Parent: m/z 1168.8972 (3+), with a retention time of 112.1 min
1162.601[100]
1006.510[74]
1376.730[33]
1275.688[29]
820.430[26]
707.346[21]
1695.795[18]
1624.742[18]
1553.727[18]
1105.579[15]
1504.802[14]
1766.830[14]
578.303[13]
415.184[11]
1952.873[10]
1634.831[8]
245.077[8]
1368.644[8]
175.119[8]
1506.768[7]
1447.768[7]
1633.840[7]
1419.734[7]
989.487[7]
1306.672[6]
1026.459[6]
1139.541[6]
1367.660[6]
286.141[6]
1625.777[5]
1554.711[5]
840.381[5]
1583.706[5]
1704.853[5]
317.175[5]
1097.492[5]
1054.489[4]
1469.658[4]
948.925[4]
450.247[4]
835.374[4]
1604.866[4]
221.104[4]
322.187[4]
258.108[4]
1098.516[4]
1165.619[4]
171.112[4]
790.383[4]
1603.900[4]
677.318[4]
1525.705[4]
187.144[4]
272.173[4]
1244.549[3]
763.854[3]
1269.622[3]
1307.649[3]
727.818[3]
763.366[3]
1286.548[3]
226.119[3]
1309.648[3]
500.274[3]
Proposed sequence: unassigned
Precursor neutral mass: 3503.670 Da

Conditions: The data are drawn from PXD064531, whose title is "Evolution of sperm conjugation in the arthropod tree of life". Recorded for this sample: organism: Cuerna striata; material: spermatostyles (pooled from several males); extract: SDS-PAGE gel slice, in-gel tryptic digest; fraction: gel slice 3. The protease used was trypsin. The spectra were recorded on Orbitrap Fusion Lumos.